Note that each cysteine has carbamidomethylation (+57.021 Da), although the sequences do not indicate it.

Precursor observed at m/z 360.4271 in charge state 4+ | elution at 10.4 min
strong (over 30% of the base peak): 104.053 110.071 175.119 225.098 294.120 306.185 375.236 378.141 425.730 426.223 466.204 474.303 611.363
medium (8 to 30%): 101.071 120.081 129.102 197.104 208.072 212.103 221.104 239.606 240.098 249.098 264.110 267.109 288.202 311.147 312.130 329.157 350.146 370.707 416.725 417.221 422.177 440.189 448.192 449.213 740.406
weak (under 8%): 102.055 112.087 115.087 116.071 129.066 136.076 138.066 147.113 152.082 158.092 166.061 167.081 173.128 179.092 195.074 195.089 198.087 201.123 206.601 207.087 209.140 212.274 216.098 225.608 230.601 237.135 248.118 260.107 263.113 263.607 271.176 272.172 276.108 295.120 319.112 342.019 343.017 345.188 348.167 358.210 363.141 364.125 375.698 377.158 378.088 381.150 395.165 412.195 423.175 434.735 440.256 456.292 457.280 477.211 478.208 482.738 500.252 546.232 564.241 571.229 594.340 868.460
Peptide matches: {"SHSQMQEHVSLR": "99%"}
Molecular formula: C58H95N21O20S
Explained intensity: 71%
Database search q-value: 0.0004
Protein match: Collagen alpha-1(VI) chain (COL6A1, P12109)
Species: Homo sapiens
Termini: one end was not made by the enzyme
Ions assigned:
y3: 375.236
b2: 225.098
immonium H: 110.071
y4: 474.303
y7-NH3(2+): 426.223
immonium M: 104.053
y1: 175.119
y5(2+): 306.185
y5: 611.363
b3-H2O: 294.120
y7-H2O(2+): 425.730
b4: 440.189
internal EH-H2O: 249.098
b3: 312.130
b4-H2O: 422.177
b6(2+): 350.146
internal EH: 267.109
y2: 288.202
immonium Q: 101.071
y6: 740.406
a2: 197.104
y6(2+): 370.707
internal HV-CO: 209.140
y1-NH3: 158.092
internal HV: 237.135
internal SL-CO: 173.128
internal SQ-H2O: 198.087
b2-H2O: 207.087
b5: 571.229
y3-NH3: 358.210
immonium E: 102.055
internal SL: 201.123
internal QEH-H2O: 377.158
internal SQ: 216.098
internal QM: 260.107
y7(2+): 434.735
internal QEH: 395.165
immonium R-NH3: 112.087
y5-NH3: 594.340
y8(2+): 500.252
a4: 412.195
y4-NH3: 457.280
y2-NH3: 271.176
y4-H2O: 456.292
y7: 868.460

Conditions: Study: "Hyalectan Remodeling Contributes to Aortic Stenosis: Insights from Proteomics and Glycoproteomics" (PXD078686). Taxonomy: Homo sapiens. Human aortic valve leaflets from heart transplant donors (controls) and from patients with calcific aortic valve disease, the latter split into noncalcified and calcified regions, were profiled by extracellular matrix proteomics to study hyalectan remodelling. This dataset holds the guanidine hydrochloride (core matrisome) extracts. Conditions of this sample: material: aortic valve leaflet; extract: 4 M guanidine hydrochloride extract (core matrisome), deglycosylated. Digested with trypsin. Instrument used: Q Exactive HF. Fragmentation used: HCD.